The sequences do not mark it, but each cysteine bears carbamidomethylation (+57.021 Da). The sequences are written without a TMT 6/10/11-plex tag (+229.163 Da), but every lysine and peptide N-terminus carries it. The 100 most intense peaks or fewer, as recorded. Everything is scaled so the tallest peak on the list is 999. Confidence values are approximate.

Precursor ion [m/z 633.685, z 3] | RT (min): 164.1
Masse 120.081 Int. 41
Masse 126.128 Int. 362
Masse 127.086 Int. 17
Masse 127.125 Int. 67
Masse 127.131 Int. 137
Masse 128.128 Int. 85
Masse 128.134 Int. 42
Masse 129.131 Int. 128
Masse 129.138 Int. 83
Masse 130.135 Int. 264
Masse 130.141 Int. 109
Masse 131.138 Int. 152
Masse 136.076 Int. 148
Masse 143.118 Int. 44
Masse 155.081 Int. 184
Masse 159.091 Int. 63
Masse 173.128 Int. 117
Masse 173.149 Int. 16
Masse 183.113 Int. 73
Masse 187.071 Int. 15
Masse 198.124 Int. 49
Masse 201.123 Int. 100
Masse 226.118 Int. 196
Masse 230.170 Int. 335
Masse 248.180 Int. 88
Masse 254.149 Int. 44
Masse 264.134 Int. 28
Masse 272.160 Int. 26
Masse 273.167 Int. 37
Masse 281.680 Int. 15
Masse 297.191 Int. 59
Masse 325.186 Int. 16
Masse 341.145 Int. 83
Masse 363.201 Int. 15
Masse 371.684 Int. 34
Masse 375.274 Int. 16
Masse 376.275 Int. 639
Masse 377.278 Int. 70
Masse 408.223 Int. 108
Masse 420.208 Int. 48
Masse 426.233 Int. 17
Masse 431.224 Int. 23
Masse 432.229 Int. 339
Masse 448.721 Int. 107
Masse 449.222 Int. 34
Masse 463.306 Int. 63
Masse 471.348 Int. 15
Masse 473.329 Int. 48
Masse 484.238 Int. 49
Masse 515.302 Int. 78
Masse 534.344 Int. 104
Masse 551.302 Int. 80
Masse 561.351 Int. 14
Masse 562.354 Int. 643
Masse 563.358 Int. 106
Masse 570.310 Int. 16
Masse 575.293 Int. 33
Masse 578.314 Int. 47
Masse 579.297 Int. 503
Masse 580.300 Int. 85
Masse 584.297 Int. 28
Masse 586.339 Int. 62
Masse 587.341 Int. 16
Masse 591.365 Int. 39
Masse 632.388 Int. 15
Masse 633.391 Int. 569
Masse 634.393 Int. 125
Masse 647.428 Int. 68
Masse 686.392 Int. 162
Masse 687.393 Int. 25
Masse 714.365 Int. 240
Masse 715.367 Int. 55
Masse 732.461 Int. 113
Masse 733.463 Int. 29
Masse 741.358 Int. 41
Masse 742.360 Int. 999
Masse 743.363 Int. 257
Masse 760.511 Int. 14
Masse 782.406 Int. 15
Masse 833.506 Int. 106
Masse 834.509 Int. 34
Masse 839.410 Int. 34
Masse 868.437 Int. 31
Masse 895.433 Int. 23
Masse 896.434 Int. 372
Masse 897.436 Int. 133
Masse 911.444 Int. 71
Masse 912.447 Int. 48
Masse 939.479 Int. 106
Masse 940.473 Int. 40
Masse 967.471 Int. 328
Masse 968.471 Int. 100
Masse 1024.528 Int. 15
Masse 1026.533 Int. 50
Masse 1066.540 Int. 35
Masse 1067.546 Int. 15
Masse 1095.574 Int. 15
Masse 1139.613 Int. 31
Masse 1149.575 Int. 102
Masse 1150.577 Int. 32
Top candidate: SDFYPGAVTVAWK (0.99)
Elemental formula: C85[13C]8H137N17[15N]2O23 | Calculated mass: 1898.0344 Da | Intensity explained: 76% | Backbone bonds with an ion: 10 of 12 | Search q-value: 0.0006 | Precursor neutral mass: 1898.033 Da
Fragment annotation:
376.275	y1
562.354	y2
281.680	y2²⁺
732.461	y4
833.506	y5
432.229	b2
579.297	b3
742.360	b4
839.410	b5
896.434	b6
967.471	b7
1066.540	b8
273.167	y2-NH3²⁺
1149.575	b9-H2O
551.302	a3
714.365	a4
868.437	a6
939.479	a7
127.086	int PG-CO
155.081	int PG
173.128	int VT-CO
183.113	int VT-H2O
201.123	int VT
226.118	int PGA
254.149	int AVT-H2O
272.160	int AVT
325.186	int PGAV
426.233	int PGAVT
120.081	immonium F
136.076	immonium Y
159.091	immonium W
230.170	whole tag
126.128	tag reporter
127.125	tag reporter
127.131	tag reporter
128.128	tag reporter
128.134	tag reporter
129.131	tag reporter
129.138	tag reporter
130.135	tag reporter
130.141	tag reporter
131.138	tag reporter
377.278	y1 isotope
563.358	y2 isotope
580.300	b3 isotope
715.367	a4 isotope
733.463	y4 isotope
743.363	b4 isotope
834.509	y5 isotope
897.436	b6 isotope
968.471	b7 isotope
1067.546	b8 isotope
1150.577	b9-H2O isotope

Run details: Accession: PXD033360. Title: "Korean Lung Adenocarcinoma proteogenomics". Taxon: Homo sapiens. The enzyme used for digestion was trypsin. Instrument: Q Exactive, HCD.